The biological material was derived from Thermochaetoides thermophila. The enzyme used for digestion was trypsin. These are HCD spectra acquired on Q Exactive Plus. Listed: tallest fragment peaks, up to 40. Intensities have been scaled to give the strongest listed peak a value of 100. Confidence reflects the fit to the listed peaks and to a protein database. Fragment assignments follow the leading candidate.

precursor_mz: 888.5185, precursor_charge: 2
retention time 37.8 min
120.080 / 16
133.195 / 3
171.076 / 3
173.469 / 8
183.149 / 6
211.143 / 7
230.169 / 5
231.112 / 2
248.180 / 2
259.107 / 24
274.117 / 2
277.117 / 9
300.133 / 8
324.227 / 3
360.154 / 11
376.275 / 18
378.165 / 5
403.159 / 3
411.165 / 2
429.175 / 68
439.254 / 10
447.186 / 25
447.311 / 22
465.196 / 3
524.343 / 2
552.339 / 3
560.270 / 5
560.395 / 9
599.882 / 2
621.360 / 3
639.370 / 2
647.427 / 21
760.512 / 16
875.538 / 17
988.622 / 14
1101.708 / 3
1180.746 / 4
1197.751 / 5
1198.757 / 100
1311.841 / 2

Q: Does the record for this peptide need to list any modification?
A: Yes. To be listed: acetylation on the N-terminus and a TMT 6/10/11-plex tag on K14.

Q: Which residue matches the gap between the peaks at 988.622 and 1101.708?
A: Gap: 113.086 | Match: leucine or isoleucine (L/I) | Residue mass: 113.084

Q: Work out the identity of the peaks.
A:
immonium F: 120.080
internal IP-CO: 183.149
internal IP: 211.143
tag ion: 230.169
b2-H2O+: 259.107
b2+: 277.117
internal IPI: 324.227
b3-H2O+: 360.154
y1+: 376.275
b3+: 378.165
internal PILD: 439.254
b4-H2O+: 447.186
y2+: 447.311
b4+: 465.196
internal PILDL: 552.339
b5-H2O+: 560.270
y3+: 560.395
y9++: 599.882
internal PILDLS: 639.370
y4+: 647.427
y5+: 760.512
y6+: 875.538
y7+: 988.622
y8+: 1101.708
y9-H2O+: 1180.746
y9+: 1198.757
y10+: 1311.841

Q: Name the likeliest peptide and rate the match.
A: [Acetyl]-SFTSIPILDLSLAK[TMT6plex]
Confidence: almost certain
Runners-up: -

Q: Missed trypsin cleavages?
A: None were missed.

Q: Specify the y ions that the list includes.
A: y1, y2, y3, y4, y5, y6, y7, y8, y9 and y10.

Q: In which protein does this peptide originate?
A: Fe2OG dioxygenase domain-containing protein (CTHT_0058300, G0SCS9, Chaetomium thermophilum), residues 2 to 15.